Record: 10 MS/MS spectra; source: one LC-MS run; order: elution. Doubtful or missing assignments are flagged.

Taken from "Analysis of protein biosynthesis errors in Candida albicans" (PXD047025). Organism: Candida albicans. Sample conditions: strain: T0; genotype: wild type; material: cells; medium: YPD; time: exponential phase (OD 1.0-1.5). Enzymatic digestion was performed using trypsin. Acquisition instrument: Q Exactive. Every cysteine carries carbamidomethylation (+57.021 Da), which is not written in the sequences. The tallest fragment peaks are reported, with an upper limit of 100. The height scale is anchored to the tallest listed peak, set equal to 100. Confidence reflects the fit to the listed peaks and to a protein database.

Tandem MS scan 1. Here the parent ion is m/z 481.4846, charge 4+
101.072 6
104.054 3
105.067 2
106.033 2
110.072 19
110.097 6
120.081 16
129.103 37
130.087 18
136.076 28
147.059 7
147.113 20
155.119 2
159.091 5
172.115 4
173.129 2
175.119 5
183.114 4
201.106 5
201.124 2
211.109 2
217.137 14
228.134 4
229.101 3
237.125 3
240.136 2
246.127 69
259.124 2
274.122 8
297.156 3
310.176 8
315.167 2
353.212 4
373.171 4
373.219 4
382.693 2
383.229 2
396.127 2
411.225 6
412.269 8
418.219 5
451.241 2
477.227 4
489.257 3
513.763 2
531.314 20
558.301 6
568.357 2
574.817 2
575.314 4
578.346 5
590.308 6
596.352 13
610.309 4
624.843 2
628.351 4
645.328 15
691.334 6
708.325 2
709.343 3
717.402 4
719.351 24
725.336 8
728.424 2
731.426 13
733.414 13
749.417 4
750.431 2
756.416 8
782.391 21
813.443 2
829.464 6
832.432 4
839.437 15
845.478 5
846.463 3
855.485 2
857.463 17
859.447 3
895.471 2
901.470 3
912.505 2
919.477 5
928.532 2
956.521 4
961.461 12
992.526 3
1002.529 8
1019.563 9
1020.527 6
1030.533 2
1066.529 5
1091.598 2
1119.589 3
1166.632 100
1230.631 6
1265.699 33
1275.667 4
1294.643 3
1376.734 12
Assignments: 175.119: y1 +R; 373.219: y3 +PT; 558.301: y5 +GQ; 645.328: y6 +S; 782.391: y7 +H; 895.471: y8 +I; 513.763: y9^2 +M; 382.693: y7-H2O^2; 477.227: precursor-NH3^4; 101.072: imm Q; 104.054: imm M; 110.072: imm H; 120.081: imm F; 136.076: imm Y
Possible peptides:
1) SQKYADGFMIHSGQPTR, probability 90%
Modifications: none | Precursor error: -0.6 ppm | Cleavages seen: 7 of 16 | Taxon: Candida albicans | Order not shown by the fragments: S1-F8, G13-Q14, P15-T16

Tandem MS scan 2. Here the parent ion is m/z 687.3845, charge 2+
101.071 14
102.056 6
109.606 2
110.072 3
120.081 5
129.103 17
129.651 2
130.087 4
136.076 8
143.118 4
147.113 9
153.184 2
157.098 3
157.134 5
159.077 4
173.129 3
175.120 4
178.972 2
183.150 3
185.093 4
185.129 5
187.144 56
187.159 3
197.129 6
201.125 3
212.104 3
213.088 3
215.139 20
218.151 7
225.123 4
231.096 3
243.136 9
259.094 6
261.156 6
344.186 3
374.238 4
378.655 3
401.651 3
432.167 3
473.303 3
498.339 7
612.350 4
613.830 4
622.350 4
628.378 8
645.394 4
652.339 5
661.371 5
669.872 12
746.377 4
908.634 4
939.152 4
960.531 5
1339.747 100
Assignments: 147.113: y1 +K; 261.156: y2 +N; 374.238: y3 +I; 473.303: y4 +V; 645.394: y6 +AT; 960.531: y9 +SDI; 185.129: b2 +IA; 129.103: y1-H2O; 130.087: y1-NH3; 628.378: y6-NH3; 157.134: a2; 101.071: imm Q
Possible peptides:
1) IAQTSDIATVINK, probability 90%
Modifications: none | Precursor error: -1.3 ppm | Cleavages seen: 7 of 12 | Taxon: Candida albicans | Order not shown by the fragments: I1-A2, Q3-T4, S5-I7, A8-T9

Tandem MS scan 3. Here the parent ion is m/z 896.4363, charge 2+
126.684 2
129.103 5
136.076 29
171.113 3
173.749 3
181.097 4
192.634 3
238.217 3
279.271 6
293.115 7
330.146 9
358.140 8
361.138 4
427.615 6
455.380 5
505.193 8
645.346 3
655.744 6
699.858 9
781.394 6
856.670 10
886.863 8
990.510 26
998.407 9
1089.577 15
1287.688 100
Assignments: 990.510: y8; 1089.577: y9 +V; 1287.688: y11 +PT; 505.193: b4; 129.103: y1-H2O; 699.858: y12-H2O^2; 781.394: y13-H2O^2; 358.140: b3-H2O; 293.115: int. YE; 136.076: imm Y
Possible peptides:
1) (pyro)-QTYEPTVDQIEETKK, probability 60%

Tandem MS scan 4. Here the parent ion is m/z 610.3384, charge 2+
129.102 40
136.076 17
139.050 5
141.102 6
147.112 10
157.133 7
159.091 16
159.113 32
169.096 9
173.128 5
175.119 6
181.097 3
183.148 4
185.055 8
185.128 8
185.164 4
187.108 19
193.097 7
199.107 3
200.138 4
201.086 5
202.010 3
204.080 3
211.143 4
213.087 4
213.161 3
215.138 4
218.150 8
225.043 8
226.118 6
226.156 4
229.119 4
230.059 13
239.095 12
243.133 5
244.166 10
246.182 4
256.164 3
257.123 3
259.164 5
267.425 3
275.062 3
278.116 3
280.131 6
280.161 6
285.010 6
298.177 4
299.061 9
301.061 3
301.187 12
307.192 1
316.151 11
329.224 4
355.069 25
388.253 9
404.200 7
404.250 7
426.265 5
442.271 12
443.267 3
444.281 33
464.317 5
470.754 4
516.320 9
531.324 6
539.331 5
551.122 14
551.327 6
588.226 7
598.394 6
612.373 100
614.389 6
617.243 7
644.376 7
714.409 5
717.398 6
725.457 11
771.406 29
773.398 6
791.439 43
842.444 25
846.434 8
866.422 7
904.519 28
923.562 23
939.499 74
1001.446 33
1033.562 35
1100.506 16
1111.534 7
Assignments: 147.112: y1 +K; 218.150: y2 +A; 388.253: y4 +AV; 516.320: y5 +Q; 644.376: y6 +Q; 791.439: y7 +F; 904.519: y8 +L; 1033.562: y9 +E; 187.108: b2 +SV; 316.151: b3 +E; 129.102: y1-H2O; 200.138: y2-H2O; 169.096: b2-H2O; 159.113: a2
Possible peptides:
1) SVELFQQAVAK, probability 99%
Modifications: none | Precursor error: +1.2 ppm | Cleavages seen: 8 of 10 | Taxon: Candida albicans | Order not shown by the fragments: S1-V2, A8-V9
Apparently also in the isolation window: IAEAKDEDEVIPAPTVK, 3+, precursor 608.99. Ions: 185.128: b2; 246.182: y2; 444.281: y4; 612.373: y6; 725.457: y7; 1001.446: b9; 1100.506: b10

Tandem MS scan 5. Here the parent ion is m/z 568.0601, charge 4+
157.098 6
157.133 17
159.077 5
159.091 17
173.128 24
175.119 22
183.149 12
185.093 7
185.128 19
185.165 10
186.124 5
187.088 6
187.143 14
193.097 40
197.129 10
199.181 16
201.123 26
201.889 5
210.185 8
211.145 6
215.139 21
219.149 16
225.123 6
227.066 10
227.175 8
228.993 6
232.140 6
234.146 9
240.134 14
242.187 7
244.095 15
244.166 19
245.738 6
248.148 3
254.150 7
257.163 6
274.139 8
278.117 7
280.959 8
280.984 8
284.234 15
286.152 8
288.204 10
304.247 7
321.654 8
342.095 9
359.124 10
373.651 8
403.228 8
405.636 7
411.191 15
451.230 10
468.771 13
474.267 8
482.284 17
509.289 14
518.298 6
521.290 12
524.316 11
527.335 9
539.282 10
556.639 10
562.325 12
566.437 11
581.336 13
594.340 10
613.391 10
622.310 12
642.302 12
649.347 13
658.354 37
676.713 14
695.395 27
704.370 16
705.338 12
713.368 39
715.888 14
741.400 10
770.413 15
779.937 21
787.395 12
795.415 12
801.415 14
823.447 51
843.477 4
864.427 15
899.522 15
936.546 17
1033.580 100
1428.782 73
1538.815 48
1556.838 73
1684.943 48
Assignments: 175.119: y1 +R; 658.354: y10^2; 1428.782: y11 +I; 1556.838: y12 +Q; 1684.943: y13 +K; 562.325: y13^3; 899.522: y14^2 +I; 244.095: b2 +DQ; 359.124: b3 +D; 649.347: y10-H2O^2; 1538.815: y12-H2O; 770.413: y12-NH3^2; 227.066: b2-NH3; 342.095: b3-NH3; 823.447: b7-H2O; 468.771: b8-H2O^2
Possible peptides:
1) DQDIIKQIELEKEDQLRR, probability 90%
Modifications: none | Precursor error: +1.7 ppm | Cleavages seen: 8 of 17 | Taxon: Candida albicans | Order not shown by the fragments: D1-Q2, E9-R17

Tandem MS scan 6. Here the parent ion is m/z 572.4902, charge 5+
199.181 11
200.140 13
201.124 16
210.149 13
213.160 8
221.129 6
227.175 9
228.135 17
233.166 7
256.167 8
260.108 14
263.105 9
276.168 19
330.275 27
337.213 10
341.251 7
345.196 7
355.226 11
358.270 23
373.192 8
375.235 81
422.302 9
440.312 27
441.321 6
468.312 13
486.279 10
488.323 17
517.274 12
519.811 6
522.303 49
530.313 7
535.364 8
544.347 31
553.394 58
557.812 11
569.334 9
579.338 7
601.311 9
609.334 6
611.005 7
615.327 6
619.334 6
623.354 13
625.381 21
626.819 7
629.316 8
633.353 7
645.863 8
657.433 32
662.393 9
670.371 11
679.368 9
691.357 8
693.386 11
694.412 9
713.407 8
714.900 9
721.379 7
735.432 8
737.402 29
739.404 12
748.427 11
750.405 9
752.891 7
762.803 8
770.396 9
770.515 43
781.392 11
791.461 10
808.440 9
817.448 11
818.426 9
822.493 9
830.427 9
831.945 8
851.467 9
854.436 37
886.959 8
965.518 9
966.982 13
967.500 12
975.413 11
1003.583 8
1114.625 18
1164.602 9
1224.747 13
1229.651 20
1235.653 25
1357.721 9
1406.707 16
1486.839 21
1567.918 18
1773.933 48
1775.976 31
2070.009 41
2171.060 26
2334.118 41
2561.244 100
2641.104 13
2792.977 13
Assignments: 375.235: y3 +LSR; 488.323: y4 +I; 625.381: y5 +H; 854.436: y7 +ND; 1114.625: y9 +FI; 557.812: y9^2; 1229.651: y10 +D; 615.327: y10^2; 1357.721: y11 +K; 679.368: y11^2; 714.900: y12^2 +A; 750.405: y13^2 +A; 886.959: y16^2 +GES; 966.982: y17^2 +C; 2070.009: y18 +H; 2171.060: y19 +T; 2334.118: y20 +Y; 2561.244: y23 +GGL; 670.371: y11-H2O^2; 228.135: int. IGG
Possible peptides:
1) AIIGGLYTHCGESAAKDFINDHILSR, probability 99%
Modifications: only the fixed ones | Precursor error: -1.2 ppm | Cleavages seen: 15 of 25 | Taxon: Candida albicans | Order not shown by the fragments: A1-I3, G4-L6, G11-S13, F18-I19, N20-D21, L24-R26

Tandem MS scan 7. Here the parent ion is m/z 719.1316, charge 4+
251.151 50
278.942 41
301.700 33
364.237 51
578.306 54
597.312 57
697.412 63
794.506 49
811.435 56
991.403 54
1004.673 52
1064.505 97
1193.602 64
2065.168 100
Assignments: 578.306: y5; 1064.505: y9; 251.151: b2 +IH; 364.237: b3 +L; 697.412: b6 +VYA; 811.435: b7 +N
Possible peptides:
1) IHLVYANVTESDILLKEELDNFAAR, probability 90%
Modifications: none | Precursor error: +0.1 ppm | Cleavages seen: 6 of 24 | Taxon: Candida albicans | Order not shown by the fragments: I1-H2, V4-A6, V8-K16, E17-D20, N21-R25

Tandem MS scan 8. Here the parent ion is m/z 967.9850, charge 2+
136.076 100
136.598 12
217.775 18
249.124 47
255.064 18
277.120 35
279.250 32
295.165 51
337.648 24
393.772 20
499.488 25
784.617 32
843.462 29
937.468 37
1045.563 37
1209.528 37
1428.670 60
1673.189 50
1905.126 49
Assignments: 295.165: y2 +YL; 277.120: b2 +EF; 1428.670: b12; 249.124: a2; 136.076: imm Y
Possible peptides:
1) EFLTSDYKLDTDVIYL, probability 60%

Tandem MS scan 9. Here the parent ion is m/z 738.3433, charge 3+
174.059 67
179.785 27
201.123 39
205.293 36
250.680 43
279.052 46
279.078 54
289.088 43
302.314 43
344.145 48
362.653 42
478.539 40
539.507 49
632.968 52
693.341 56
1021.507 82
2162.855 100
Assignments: 693.341: y6; 174.059: b1 +(ac)-M; 289.088: b2 +D
Possible peptides:
1) (ac)-MDIDDILKEFEESSKDEK, probability 60%

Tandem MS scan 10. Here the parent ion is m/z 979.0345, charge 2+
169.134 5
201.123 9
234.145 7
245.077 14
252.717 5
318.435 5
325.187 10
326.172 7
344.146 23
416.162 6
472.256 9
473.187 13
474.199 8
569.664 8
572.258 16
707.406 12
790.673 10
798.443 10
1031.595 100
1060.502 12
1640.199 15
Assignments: 234.145: y2 +SK; 707.406: y6; 1031.595: y9 +PQV; 344.146: b3 +DID; 473.187: b4 +E; 572.258: b5 +V; 201.123: a2; 245.077: int. DE; 325.187: int. PQV; 472.256: int. PQVF
Possible peptides:
1) DIDEVLQIPQVFINVSK, probability 90%
Modifications: none | Precursor error: -1.2 ppm | Cleavages seen: 6 of 16 | Taxon: Candida albicans | Order not shown by the fragments: D1-D3, L6-I8, P9-V11, F12-V15, S16-K17